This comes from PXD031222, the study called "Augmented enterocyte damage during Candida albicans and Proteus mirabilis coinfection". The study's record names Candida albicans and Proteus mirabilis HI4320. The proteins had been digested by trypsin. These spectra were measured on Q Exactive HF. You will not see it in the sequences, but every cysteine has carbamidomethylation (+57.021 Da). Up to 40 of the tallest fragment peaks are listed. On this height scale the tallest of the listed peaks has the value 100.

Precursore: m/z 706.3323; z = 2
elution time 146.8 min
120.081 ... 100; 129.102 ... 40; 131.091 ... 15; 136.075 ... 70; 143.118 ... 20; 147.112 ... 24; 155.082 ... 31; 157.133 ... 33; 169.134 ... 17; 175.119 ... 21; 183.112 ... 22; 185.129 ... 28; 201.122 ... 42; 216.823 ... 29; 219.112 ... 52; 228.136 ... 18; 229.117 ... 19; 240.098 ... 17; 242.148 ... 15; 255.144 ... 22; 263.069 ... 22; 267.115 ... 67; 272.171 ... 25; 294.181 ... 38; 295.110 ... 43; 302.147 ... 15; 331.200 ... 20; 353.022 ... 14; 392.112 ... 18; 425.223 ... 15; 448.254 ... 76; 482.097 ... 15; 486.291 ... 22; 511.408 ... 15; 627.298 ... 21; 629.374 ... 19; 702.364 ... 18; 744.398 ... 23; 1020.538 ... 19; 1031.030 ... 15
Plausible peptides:
* M[Oxidation]DEYIDMLIPR: 0.99
Elemental formula: C61H98N14O20S2
Monoisotopic mass: 1410.6523 Da
Precursor error: -1.6 ppm
From protein: Gamma-glutamyl phosphate reductase (proA, B4EUV1)
Taxon: Proteus mirabilis
Order not fixed by the main ion series: M1-D2, Y4-I5, M7-I9
Fragment annotation: 136.08 Y immonium; 175.12 y1; 255.14 y2-NH3; 263.07 b2; 272.17 y2; 392.11 b3; 629.37 y5; 744.40 y6; 1020.54 y8